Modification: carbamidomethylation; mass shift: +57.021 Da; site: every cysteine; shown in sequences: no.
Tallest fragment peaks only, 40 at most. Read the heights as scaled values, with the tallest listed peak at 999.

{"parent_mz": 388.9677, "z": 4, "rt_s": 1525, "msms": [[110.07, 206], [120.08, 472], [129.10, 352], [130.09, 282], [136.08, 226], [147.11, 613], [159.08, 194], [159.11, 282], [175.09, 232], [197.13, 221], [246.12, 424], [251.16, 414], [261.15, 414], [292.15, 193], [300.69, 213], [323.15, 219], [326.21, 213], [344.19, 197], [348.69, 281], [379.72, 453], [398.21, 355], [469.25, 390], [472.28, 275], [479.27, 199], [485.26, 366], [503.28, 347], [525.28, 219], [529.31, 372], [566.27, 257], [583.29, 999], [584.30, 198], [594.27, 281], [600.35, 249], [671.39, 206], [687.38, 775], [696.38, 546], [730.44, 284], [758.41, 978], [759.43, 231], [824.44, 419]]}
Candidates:
  VSARTLTGALNAHNK | near certain, 99%
PTMs: none
Monoisotopic mass: 1551.8481 Da
Backbone bonds with an ion: 8 of 14
Protein match: WD repeat-containing protein 11 (WDR11, Q9BZH6)
Residues: 10-24
Taxon: Homo sapiens
Precursor neutral mass: 1551.842 Da
Order not fixed by the main ion series: S2-T7, G8-A9
Peaks accounted for:
* 583.29 = y5
* 147.11 = y1
* 696.38 = y6
* 824.44 = y8
* 261.15 = y2
* 469.25 = y4
* 485.26 = y14³⁺
* 398.21 = y3
* 129.10 = y1-H2O
* 130.09 = y1-NH3
* 159.11 = a2
* 348.69 = y6²⁺
* 566.27 = y5-NH3
* 323.15 = int(NAH)
* 110.07 = imm(H)
* 292.15 = y5²⁺

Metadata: Material from Homo sapiens was analysed. Proteolysis was carried out with trypsin. Fragmentation used: HCD.